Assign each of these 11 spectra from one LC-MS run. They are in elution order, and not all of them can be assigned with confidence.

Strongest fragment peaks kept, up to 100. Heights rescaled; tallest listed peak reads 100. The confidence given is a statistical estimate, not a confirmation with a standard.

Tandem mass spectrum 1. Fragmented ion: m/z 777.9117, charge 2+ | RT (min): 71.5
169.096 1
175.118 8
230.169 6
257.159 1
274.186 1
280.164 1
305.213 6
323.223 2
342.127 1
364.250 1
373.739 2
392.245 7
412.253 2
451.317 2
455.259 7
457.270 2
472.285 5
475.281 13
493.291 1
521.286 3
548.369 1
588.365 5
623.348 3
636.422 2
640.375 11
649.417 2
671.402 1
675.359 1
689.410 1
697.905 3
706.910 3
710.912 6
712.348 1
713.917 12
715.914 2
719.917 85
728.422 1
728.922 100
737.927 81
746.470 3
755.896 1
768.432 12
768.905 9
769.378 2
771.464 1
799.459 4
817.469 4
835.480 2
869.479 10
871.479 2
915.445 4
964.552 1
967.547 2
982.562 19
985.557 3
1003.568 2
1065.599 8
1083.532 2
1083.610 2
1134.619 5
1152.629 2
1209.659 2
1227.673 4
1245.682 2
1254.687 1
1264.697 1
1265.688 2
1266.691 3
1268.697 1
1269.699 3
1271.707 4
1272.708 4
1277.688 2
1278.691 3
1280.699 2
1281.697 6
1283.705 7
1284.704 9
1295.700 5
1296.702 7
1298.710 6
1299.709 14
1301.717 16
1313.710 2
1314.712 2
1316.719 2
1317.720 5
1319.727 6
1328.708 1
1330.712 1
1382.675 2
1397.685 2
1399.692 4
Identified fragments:
- 175.118: y1 +R
- 274.186: y2 +V
- 472.285: y4 +PT
- 640.375: y6 +PA
- 768.432: y8 +GA
- 869.479: y9 +T
- 982.562: y10 +L
- 392.245: b1 +(+304.21)-S
- 915.445: b6
- 1083.532: b8 +PA
- 257.159: y2-NH3
- 455.259: y4-NH3
- 623.348: y6-NH3
- 964.552: y10-H2O
- 1065.599: y11-H3PO4
- 475.281: b2-H3PO4
- 588.365: b3-H3PO4
- 689.410: b4-H3PO4
- 769.378: b4-H2O
- 817.469: b6-H3PO4
- 985.557: b8-H3PO4
- 364.250: a1
- 728.922: prec-H3PO4++
- 768.905: prec-H2O++
- 305.213: cleaved tag
Assignment: (+304.21)-ST(+79.97)LTGAPAPTVR 90% or (+304.21)-S(+79.97)TLTGAPAPTVR 10%
Chemical formula: C58[13C]7H113N16[15N]2O23P
Mass error: -3.3 ppm

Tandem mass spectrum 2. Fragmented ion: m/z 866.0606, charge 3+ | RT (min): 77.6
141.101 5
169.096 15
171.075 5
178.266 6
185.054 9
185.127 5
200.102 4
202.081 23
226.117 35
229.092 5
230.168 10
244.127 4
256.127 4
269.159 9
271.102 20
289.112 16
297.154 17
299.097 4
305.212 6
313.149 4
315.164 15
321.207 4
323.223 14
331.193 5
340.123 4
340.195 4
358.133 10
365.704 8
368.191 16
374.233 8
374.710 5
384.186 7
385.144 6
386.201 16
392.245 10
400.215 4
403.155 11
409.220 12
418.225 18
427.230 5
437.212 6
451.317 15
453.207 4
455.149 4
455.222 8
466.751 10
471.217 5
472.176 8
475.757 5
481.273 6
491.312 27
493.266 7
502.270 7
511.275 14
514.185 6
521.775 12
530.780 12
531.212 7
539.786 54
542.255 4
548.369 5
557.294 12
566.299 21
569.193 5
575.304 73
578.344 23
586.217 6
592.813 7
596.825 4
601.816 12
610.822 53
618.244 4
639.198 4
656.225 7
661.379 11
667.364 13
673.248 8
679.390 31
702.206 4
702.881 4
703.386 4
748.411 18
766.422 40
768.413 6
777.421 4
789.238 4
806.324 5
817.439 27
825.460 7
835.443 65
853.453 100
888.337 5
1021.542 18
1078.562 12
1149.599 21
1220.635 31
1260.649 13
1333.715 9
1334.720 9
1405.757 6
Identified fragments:
- 702.206: y6
- 789.238: y7 +S
- 392.245: b1 +(+304.21)-S
- 491.312: b2 +V
- 578.344: b3 +S
- 679.390: b4 +T
- 766.422: b5 +S
- 853.453: b6 +S
- 1021.542: b8 +PA
- 1078.562: b9 +G
- 1149.599: b10 +A
- 1220.635: b11 +A
- 1333.715: b12 +I
- 202.081: y2-H3PO4
- 289.112: y3-H3PO4
- 661.379: b4-H2O
- 748.411: b5-H2O
- 835.443: b6-H2O
- 825.460: a6
- 200.102: internal AGA
- 226.117: internal PAG
- 256.127: internal SPA
- 297.154: internal PAGA
- 313.149: internal SPAG
- 368.191: internal PAGAA
- 403.155: internal SNNS
- 481.273: internal PAGAAI
- 305.212: cleaved tag
- 1334.720: b12 isotope
Assignment: (+304.21)-SVSTSSPAGAAIASTSGASNNSSS(+79.97)N 90% or (+304.21)-SVSTSSPAGAAIASTSGASNNSS(+79.97)SN 5%
Chemical formula: C93[13C]7H168N29[15N]2O47P
Mass error: -0.9 ppm

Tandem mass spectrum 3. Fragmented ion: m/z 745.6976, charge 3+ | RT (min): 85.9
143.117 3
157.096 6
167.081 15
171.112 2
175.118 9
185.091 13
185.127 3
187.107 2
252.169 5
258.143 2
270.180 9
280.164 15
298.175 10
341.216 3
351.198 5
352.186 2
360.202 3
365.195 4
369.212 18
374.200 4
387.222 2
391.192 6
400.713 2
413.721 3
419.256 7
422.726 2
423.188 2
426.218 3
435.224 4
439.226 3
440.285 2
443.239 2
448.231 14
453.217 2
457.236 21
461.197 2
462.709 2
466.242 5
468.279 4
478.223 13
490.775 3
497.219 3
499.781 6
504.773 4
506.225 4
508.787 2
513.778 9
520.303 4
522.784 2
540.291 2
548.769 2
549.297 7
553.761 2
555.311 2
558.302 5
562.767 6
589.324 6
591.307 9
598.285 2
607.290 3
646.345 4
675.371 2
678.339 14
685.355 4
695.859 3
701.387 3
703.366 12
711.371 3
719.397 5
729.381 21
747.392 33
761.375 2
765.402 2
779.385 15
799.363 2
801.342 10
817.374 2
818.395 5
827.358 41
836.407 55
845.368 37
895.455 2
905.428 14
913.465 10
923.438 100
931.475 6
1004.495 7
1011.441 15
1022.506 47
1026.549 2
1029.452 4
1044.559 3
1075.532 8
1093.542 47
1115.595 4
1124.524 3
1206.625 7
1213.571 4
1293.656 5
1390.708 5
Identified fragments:
- 175.118: y1 +R
- 391.192: y3 +SE
- 478.223: y4 +S
- 591.307: y5 +L
- 678.339: y6 +S
- 779.385: y7 +T
- 836.407: y8 +G
- 923.438: y9 +S
- 1022.506: y10 +V
- 1093.542: y11 +A
- 1206.625: y12 +I
- 1293.656: y13 +S
- 1390.708: y14 +P
- 695.859: y14++
- 419.256: b1 +(+304.21)-N
- 520.303: b2 +T
- 845.368: b5 +S(+79.97)GT
- 1029.452: b7 +PS
- 1213.571: b9 +IA
- 461.197: y4-NH3
- 761.375: y7-H2O
- 818.395: y8-H2O
- 905.428: y9-H2O
- 453.217: y9-H2O++
- 1004.495: y10-H2O
- 1075.532: y11-H2O
- 589.324: b3-H3PO4
- 646.345: b4-H3PO4
- 747.392: b5-H3PO4
- 827.358: b5-H2O
- 931.475: b7-H3PO4
- 1011.441: b7-H2O
- 1044.559: b8-H3PO4
- 1124.524: b8-H2O
- 1115.595: b9-H3PO4
- 817.374: a5
- 143.117: internal AV-CO
- 157.096: internal PS-CO
- 167.081: internal PS-H2O
- 171.112: internal AV
- 185.091: internal PS
- 185.127: internal IA
- 187.107: internal VS
- 258.143: internal AVS
- 280.164: internal PSI-H2O
- 298.175: internal PSI
- 369.212: internal PSIA
- 468.279: internal PSIAV
- 555.311: internal PSIAVS
Assignment: (+304.21)-NTS(+79.97)GTPSIAVSGTSLSSER 98%
Chemical formula: C82[13C]7H153N24[15N]2O38P
Mass error: -1.9 ppm

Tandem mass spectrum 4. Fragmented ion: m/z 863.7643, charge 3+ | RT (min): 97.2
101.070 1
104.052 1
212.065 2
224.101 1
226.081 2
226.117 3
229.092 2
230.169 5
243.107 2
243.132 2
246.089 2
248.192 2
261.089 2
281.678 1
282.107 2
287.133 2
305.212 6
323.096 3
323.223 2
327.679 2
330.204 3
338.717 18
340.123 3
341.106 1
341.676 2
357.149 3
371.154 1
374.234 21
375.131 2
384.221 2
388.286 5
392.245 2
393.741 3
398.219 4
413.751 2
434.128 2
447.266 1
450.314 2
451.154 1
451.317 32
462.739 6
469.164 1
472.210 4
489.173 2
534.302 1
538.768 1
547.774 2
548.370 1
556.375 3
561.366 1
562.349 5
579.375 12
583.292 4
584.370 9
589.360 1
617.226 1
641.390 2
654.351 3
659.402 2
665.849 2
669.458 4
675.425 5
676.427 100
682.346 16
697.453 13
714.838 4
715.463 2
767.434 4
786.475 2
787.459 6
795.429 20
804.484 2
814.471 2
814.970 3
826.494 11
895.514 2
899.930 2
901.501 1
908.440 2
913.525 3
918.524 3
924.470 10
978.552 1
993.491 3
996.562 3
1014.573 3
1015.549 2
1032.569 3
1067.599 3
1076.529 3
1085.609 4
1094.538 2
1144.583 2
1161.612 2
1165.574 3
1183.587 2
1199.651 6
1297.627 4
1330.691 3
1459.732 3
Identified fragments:
- 451.317: y1 +K(+304.21)
- 579.375: y2 +Q
- 676.427: y3 +P
- 338.717: y3++
- 804.484: y4 +Q
- 918.524: y5 +N
- 1032.569: y6 +N
- 1161.612: y7 +E
- 472.210: b1 +(+304.21)-S(+79.97)
- 682.346: b3 +PL
- 795.429: b4 +I
- 924.470: b5 +E
- 1183.587: b8 +STA
- 1297.627: b9 +N
- 561.366: y2-H2O
- 562.349: y2-NH3
- 281.678: y2-NH3++
- 659.402: y3-NH3
- 330.204: y3-NH3++
- 786.475: y4-H2O
- 787.459: y4-NH3
- 901.501: y5-NH3
- 1015.549: y6-NH3
- 1144.583: y7-NH3
- 584.370: b3-H3PO4
- 697.453: b4-H3PO4
- 826.494: b5-H3PO4
- 913.525: b6-H3PO4
- 993.491: b6-H2O
- 1014.573: b7-H3PO4
- 1094.538: b7-H2O
- 1085.609: b8-H3PO4
- 1165.574: b8-H2O
- 1199.651: b9-H3PO4
- 1330.691: b10-H3PO4
- 1459.732: b11-H3PO4
- 654.351: a3
- 767.434: a4
- 226.117: internal QP
- 229.092: internal NN
- 243.107: internal NQ
- 243.132: internal IE
- 246.089: internal NM
- 261.089: internal ME
- 287.133: internal TAN
- 357.149: internal NNQ
- 375.131: internal NME
- 489.173: internal NMEN
- 101.070: imm Q
- 104.052: imm M
- 305.212: cleaved tag
Assignment: (+304.21)-S(+79.97)PLIESTANMENNQPQK(+304.21) 99%
Chemical formula: C94[13C]14H180N25[15N]4O39PS
Mass error: -3.5 ppm

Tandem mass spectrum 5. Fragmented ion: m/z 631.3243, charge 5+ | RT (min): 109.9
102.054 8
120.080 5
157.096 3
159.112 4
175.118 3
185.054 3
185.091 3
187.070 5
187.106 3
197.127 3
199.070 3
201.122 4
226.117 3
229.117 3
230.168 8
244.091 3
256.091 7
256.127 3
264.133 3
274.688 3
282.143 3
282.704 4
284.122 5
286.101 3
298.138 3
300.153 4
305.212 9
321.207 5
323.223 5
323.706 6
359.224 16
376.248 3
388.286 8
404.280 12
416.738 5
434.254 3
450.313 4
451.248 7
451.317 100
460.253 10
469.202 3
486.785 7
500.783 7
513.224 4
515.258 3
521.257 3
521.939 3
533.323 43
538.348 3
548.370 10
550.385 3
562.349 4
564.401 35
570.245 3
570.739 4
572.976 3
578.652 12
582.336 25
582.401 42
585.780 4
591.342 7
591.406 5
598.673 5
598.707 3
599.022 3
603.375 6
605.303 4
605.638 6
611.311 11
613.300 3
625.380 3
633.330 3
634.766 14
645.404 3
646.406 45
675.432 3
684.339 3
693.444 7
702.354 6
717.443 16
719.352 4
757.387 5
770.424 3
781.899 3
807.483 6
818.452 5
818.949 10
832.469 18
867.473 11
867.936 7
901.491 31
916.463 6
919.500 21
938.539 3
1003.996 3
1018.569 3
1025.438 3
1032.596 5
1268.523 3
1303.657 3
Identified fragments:
- 451.317: y1 +K(+304.21)
- 564.401: y2 +L
- 282.704: y2++
- 693.444: y3 +E
- 807.483: y4 +N
- 1032.596: y6 +PQ
- 719.352: y9++ +THS(+79.97)
- 867.936: y12++ +PSI
- 916.463: y13++ +P
- 611.311: y13+++
- 404.280: b1 +(+304.21)-V
- 533.323: b2 +E
- 646.406: b3 +L
- 717.443: b4 +A
- 832.469: b5 +D
- 919.500: b6 +S
- 1018.569: b7 +V
- 675.432: y3-H2O
- 770.424: y11-H3PO4++
- 818.949: y12-H3PO4++
- 867.473: y13-H3PO4++
- 901.491: b6-H2O
- 1303.657: b10-H2O
- 157.096: internal SP-CO
- 159.112: internal SV-CO
- 185.091: internal SP
- 187.070: internal AD
- 187.106: internal SV
- 201.122: internal SI
- 226.117: internal PQ
- 229.117: internal VE
- 244.091: internal NE
- 264.133: internal SPP-H2O
- 282.143: internal SPP
- 300.153: internal LAD
- 469.202: internal PQNE
- 633.330: internal PPSITH
- 102.054: imm E
- 305.212: cleaved tag
Assignment: (+304.21)-VELADSVESSPPSITHS(+79.97)PQNELK(+304.21) 80% or (+304.21)-VELADSVESSPPSIT(+79.97)HSPQNELK(+304.21) 15%

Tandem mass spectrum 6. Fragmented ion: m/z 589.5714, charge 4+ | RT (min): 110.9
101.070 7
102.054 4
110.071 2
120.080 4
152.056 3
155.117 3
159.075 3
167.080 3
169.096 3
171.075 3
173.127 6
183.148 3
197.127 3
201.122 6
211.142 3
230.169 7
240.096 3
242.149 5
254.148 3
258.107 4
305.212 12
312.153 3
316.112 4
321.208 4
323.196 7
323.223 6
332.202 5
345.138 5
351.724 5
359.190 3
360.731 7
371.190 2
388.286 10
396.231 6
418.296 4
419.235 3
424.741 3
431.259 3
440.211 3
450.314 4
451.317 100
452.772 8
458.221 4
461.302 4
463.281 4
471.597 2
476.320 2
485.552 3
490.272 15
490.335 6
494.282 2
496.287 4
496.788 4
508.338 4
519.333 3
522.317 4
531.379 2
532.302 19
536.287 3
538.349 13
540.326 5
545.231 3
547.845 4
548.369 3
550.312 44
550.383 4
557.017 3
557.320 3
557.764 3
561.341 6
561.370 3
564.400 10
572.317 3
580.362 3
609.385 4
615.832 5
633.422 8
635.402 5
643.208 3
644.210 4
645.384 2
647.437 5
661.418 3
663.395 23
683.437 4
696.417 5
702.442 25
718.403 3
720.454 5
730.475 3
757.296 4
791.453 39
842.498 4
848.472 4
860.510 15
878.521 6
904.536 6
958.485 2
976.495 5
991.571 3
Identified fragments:
- 451.317: y1 +K(+304.21)
- 564.400: y2 +L
- 976.495: y6
- 463.281: b2 +(+304.21)-TG
- 550.312: b3 +S
- 663.395: b4 +L
- 791.453: b5 +Q
- 904.536: b6 +L
- 991.571: b7 +S
- 633.422: y3-H3PO4
- 720.454: y4-H3PO4
- 360.731: y4-H3PO4++
- 878.521: y6-H3PO4
- 958.485: y6-H2O
- 536.287: y7-H2O++
- 532.302: b3-H2O
- 645.384: b4-H2O
- 522.317: a3
- 635.402: a4
- 159.075: internal GT
- 173.127: internal SL-CO
- 201.122: internal SL
- 242.149: internal LQ
- 359.190: internal TSIG
- 101.070: imm Q
- 305.212: cleaved tag
Assignment: (+304.21)-TGSLQLSSTSIGTSS(+79.97)LK(+304.21) 85% or (+304.21)-TGSLQLSSTSIGTS(+79.97)SLK(+304.21) 15%
Chemical formula: C85[13C]14H174N21[15N]4O37P
Mass error: -1.1 ppm

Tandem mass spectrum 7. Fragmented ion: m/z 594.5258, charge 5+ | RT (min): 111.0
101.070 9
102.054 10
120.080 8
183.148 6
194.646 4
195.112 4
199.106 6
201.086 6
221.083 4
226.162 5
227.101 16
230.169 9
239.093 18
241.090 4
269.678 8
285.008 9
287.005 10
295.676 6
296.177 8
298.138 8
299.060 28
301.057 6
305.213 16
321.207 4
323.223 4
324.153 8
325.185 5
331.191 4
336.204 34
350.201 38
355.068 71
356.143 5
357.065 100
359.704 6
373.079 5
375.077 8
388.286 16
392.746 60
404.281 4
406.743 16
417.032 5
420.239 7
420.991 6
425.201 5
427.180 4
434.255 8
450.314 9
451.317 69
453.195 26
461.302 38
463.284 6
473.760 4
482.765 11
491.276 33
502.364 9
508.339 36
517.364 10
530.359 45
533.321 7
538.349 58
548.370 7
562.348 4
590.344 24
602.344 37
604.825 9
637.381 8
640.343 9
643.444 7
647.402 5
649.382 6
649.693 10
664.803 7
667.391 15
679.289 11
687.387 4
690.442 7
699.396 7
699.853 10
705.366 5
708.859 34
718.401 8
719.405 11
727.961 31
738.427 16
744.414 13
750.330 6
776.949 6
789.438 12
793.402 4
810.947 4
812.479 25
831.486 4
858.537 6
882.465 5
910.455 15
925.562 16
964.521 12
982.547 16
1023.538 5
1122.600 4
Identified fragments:
- 451.317: y1 +K(+304.21)
- 226.162: y1++
- 538.349: y2 +S
- 269.678: y2++
- 667.391: y3 +E
- 738.427: y4 +A
- 964.521: y6 +PE
- 482.765: y6++
- 708.859: y10++
- 434.255: b1 +(+304.21)-E
- 533.321: b2 +V
- 910.455: b5 +S(+79.97)PL
- 1023.538: b6 +L
- 776.949: b8++ +PK(+304.21)
- 649.382: y3-H2O
- 473.760: y6-H2O++
- 699.853: y10-H2O++
- 602.344: b3-H3PO4
- 699.396: b4-H3PO4
- 812.479: b5-H3PO4
- 925.562: b6-H3PO4
- 727.961: b8-H3PO4++
- 882.465: a5
- 298.138: internal PEA
- 324.153: internal PPE
- 356.143: internal PEE
- 427.180: internal EPEA
- 453.195: internal PPEE
- 643.444: internal LPK(+304.21)
- 679.289: internal PPEEPE
- 982.547: internal PK(+304.21)PPEE
- 102.054: imm E
- 305.213: cleaved tag
Assignment: (+304.21)-EVS(+79.97)PLLPK(+304.21)PPEEPEAESK(+304.21) 98%
Chemical formula: C112[13C]21H218N23[15N]6O43P
Mass error: -3.4 ppm

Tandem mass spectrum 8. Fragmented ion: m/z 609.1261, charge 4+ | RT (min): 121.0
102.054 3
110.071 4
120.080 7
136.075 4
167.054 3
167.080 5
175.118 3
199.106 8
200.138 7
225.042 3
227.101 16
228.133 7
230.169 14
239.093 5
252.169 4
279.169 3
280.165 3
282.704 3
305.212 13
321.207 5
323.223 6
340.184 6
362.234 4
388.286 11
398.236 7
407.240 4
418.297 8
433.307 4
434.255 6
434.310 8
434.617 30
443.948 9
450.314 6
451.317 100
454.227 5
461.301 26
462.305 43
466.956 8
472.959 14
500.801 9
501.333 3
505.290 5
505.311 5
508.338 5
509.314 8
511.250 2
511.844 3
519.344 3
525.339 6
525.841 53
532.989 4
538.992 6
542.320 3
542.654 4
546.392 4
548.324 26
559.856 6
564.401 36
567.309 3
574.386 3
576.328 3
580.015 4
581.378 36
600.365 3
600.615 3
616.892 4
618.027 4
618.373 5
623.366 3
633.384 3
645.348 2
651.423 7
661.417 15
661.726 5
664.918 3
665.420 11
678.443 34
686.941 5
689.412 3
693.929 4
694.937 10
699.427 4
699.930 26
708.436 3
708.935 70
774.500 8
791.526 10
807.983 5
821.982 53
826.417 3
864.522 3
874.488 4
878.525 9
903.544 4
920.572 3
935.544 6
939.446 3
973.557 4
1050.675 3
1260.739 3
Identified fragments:
- 451.317: y1 +K(+304.21)
- 564.401: y2 +L
- 282.704: y2++
- 678.443: y3 +N
- 791.526: y4 +L
- 920.572: y5 +E
- 509.314: y6++ +P
- 434.255: b1 +(+304.21)-E
- 505.290: b2 +A
- 618.373: b3 +L
- 1050.675: b4 +K(+304.21)
- 525.841: b4++
- 616.892: b6++ +IS(-18.01)
- 665.420: b7++ +P
- 708.935: b8++ +S
- 821.982: b10++ +PE
- 878.525: b11++ +L
- 935.544: b12++ +N
- 433.307: y1-H2O
- 546.392: y2-H2O
- 661.417: y3-NH3
- 774.500: y4-NH3
- 903.544: y5-NH3
- 500.801: y6-NH3++
- 600.365: b3-H2O
- 699.930: b8-H2O++
- 167.080: internal S(-18.01)P
- 199.106: internal PE-CO
- 200.138: internal LN-CO
- 227.101: internal PE
- 228.133: internal LN
- 280.165: internal IS(-18.01)P
- 340.184: internal PEL
- 454.227: internal PELN
- 567.309: internal PELNL
- 102.054: imm E
- 305.212: cleaved tag
Assignment: (+304.21)-EALK(+304.21)IS(-18.01)PSPELNLK(+304.21) 85%
Chemical formula: C93[13C]21H192N20[15N]6O30
Mass error: -2.9 ppm

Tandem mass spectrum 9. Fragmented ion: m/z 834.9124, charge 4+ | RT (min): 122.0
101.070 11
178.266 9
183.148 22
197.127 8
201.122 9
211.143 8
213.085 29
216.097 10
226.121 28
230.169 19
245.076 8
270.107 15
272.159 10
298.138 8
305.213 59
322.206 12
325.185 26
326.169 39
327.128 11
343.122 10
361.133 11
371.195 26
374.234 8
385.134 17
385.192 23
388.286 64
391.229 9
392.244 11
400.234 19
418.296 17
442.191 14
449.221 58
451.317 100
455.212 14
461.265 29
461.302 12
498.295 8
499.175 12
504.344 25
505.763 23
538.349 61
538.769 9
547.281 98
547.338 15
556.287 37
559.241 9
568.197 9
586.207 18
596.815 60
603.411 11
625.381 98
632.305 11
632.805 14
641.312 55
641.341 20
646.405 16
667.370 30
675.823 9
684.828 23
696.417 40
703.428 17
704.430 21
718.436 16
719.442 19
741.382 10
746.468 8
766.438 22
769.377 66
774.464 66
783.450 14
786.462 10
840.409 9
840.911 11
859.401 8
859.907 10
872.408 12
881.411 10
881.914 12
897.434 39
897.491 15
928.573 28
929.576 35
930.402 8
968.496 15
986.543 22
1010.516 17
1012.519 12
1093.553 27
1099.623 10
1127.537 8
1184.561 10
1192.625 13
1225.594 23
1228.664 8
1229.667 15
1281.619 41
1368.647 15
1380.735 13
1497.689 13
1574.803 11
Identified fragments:
- 451.317: y1 +K(+304.21)
- 538.349: y2 +S
- 625.381: y3 +S
- 696.417: y4 +A
- 783.450: y5 +S
- 897.491: y6 +N
- 1012.519: y7 +D
- 1127.537: y8 +D
- 1184.561: y9 +G
- 1281.619: y10 +P
- 641.312: y10++
- 1368.647: y11 +S
- 684.828: y11++
- 1497.689: y12 +E
- 392.244: b1 +(+304.21)-S
- 559.241: b2 +S(+79.97)
- 769.377: b4 +PL
- 897.434: b5 +Q
- 1010.516: b6 +L
- 1380.735: b10
- 632.305: y10-H2O++
- 632.805: y10-NH3++
- 675.823: y11-H2O++
- 461.265: b2-H3PO4
- 1093.553: b7-H2O
- 1192.625: b8-H2O
- 741.382: a4
- 270.107: internal PGD
- 272.159: internal TVA
- 361.133: internal SGDT
- 385.134: internal PGDD
- 499.175: internal PGDDN
- 586.207: internal PGDDNS
- 101.070: imm Q
- 305.213: cleaved tag
Assignment: (+304.21)-SS(+79.97)PLQLTVAVSGDTVESPGDDNSASSK(+304.21) 95%
Chemical formula: C124[13C]14H229N32[15N]4O56P
Mass error: -1.9 ppm

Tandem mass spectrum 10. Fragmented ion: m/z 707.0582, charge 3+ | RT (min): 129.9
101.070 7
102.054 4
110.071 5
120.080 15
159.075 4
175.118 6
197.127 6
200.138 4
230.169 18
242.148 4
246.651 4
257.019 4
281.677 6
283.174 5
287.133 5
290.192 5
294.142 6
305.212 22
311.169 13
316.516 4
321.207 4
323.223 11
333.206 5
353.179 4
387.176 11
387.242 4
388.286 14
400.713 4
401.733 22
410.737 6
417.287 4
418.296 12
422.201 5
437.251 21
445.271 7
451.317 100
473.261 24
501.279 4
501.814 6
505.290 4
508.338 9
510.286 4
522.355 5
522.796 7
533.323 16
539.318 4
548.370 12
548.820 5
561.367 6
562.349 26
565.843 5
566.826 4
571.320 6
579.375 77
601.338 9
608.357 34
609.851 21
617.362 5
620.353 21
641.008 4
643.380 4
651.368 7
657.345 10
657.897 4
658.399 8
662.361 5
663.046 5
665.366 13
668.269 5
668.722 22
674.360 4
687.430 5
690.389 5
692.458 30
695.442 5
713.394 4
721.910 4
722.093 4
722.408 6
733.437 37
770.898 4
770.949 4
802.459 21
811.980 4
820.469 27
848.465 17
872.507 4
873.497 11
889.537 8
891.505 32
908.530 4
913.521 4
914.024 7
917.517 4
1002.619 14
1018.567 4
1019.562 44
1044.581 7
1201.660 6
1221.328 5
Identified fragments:
- 451.317: y1 +K(+304.21)
- 579.375: y2 +Q
- 290.192: y2++
- 692.458: y3 +L
- 418.296: b1 +(+304.21)-I
- 533.323: b2 +D
- 620.353: b3 +S
- 733.437: b4 +L
- 820.469: b5 +S
- 891.505: b6 +A
- 1019.562: b7 +Q
- 561.367: y2-H2O
- 562.349: y2-NH3
- 281.677: y2-NH3++
- 889.537: y5-H3PO4
- 445.271: y5-H3PO4++
- 1002.619: y6-H3PO4
- 501.814: y6-H3PO4++
- 565.843: y7-H3PO4++
- 802.459: b5-H2O
- 873.497: b6-H2O
- 1201.660: b9-H3PO4
- 159.075: internal SA
- 242.148: internal QL
- 287.133: internal SAQ
- 101.070: imm Q
- 305.212: cleaved tag
Assignment: (+304.21)-IDSLSAQLS(+79.97)QLQK(+304.21) 99%
Chemical formula: C77[13C]14H158N19[15N]4O31P
Mass error: -2.6 ppm

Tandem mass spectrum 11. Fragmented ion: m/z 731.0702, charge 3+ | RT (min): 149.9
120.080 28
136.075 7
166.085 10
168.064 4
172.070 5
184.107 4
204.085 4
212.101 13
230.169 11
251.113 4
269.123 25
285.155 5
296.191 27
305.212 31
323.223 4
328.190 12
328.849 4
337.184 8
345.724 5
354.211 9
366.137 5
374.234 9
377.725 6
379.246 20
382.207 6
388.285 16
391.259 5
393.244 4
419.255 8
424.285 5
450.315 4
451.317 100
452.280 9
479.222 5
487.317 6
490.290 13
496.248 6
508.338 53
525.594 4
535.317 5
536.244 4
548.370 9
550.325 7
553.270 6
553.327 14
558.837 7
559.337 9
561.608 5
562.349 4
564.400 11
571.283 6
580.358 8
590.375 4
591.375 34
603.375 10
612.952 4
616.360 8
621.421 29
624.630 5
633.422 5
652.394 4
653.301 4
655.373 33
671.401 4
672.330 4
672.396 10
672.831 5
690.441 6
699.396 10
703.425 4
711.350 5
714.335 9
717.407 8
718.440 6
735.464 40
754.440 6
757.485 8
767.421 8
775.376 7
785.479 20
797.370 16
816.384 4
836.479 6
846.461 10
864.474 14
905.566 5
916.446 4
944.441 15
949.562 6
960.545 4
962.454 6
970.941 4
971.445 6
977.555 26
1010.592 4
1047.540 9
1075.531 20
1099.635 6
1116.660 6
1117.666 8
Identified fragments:
- 451.317: y1 +K(+304.21)
- 564.400: y2 +I
- 621.421: y3 +G
- 735.464: y4 +N
- 905.566: y6 +GI
- 1116.660: y8 +PN
- 558.837: y8++
- 714.335: b3 +(+304.21)-S(+79.97)LE
- 962.454: b5 +TF
- 1075.531: b6 +L
- 718.440: y4-NH3
- 1099.635: y8-NH3
- 550.325: y8-NH3++
- 487.317: b2-H3PO4
- 616.360: b3-H3PO4
- 717.407: b4-H3PO4
- 797.370: b4-H2O
- 864.474: b5-H3PO4
- 944.441: b5-H2O
- 977.555: b6-H3PO4
- 1047.540: a6
- 269.123: internal PNG
- 285.155: internal NGI
- 382.207: internal LPNG
- 496.248: internal PNGIN
- 553.270: internal PNGING
- 120.080: imm F
- 305.212: cleaved tag
- 559.337: y8++ isotope
- 1117.666: y8 isotope
Assignment: (+304.21)-S(+79.97)LETFLPNGINGIK(+304.21) 98%
Chemical formula: C84[13C]14H162N19[15N]4O30P
Mass error: -2.7 ppm

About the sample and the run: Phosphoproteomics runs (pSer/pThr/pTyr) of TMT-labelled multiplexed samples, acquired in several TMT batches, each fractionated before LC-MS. Recorded for this sample: fraction: 6. The peptides result from digestion with trypsin. Dissociation method: HCD.